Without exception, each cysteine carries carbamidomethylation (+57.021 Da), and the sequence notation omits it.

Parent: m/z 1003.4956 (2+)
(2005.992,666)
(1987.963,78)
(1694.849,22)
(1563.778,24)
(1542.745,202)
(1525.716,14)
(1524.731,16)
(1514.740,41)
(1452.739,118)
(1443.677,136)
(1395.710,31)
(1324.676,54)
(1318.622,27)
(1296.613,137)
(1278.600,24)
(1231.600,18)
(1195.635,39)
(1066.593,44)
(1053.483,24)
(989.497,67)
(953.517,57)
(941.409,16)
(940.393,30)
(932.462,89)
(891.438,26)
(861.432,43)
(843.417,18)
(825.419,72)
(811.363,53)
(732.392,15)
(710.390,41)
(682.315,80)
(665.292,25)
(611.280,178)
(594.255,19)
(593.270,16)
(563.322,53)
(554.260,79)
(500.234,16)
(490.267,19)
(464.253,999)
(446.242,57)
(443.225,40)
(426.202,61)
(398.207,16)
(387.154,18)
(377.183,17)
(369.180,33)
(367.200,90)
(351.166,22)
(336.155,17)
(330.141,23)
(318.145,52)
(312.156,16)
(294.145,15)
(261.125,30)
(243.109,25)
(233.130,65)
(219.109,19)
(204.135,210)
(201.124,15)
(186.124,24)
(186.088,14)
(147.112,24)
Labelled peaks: y1+ +K at 147.112, y2+ +G at 204.135, y3+ +Y at 367.200, y4+ +P at 464.253, y5+ +V at 563.322, y6+ +F at 710.390, y7+ +D at 825.419, y8+ +K at 953.517, y9+ +L at 1066.593, y10+ +E at 1195.635, y11+ +E at 1324.676, y12+ +A at 1395.710, y13+ +G at 1452.739, y16+ +GGQ at 1694.849, y17++ +S at 891.438, b3+ +(-17.03)-QLS at 312.156, b4+ +G at 369.180, b5+ +G at 426.202, b6+ +Q at 554.260, b7+ +G at 611.280, b8+ +A at 682.315, b9+ +E at 811.363, b10+ +E at 940.393, b11+ +L at 1053.483, b13+ +KD at 1296.613, b14+ +F at 1443.677, b15+ +V at 1542.745, y2-H2O+ at 186.124, y4-H2O+ at 446.242, y14-NH3+ at 1563.778, b3-H2O+ at 294.145, b4-H2O+ at 351.166, b7-H2O+ at 593.270, b7-NH3+ at 594.255, b8-NH3+ at 665.292, b13-H2O+ at 1278.600, b15-H2O+ at 1524.731, b15-NH3+ at 1525.716, a5+ at 398.207, precursor+ at 2005.992, GQ internal at 186.088, LS internal at 201.124, PY-CO internal at 233.130, GGQ internal at 243.109, PY internal at 261.125, PYG internal at 318.145, SGGQ internal at 330.141, GAEE internal at 387.154, KDFV internal at 490.267
Top hit: (-17.03)-QLSGGQGAEELKDFVPYGK, 0.99
Mods: cyclisation to pyroglutamate on the N-terminus
Chemical formula: C90H136N22O30
Monoisotopic mass: 2004.9793 Da
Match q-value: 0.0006
Organism: Enterobacter cloacae
Observed mass: 2004.977 Da

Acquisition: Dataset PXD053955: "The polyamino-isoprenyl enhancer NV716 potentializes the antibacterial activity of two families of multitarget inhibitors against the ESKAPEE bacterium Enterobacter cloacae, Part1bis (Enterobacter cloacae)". Species sampled: Enterobacter cloacae. Protease: trypsin. Spectrometer: Q Exactive Plus. Where isotope peaks gave a fragment's charge, it was converted to its singly charged m/z.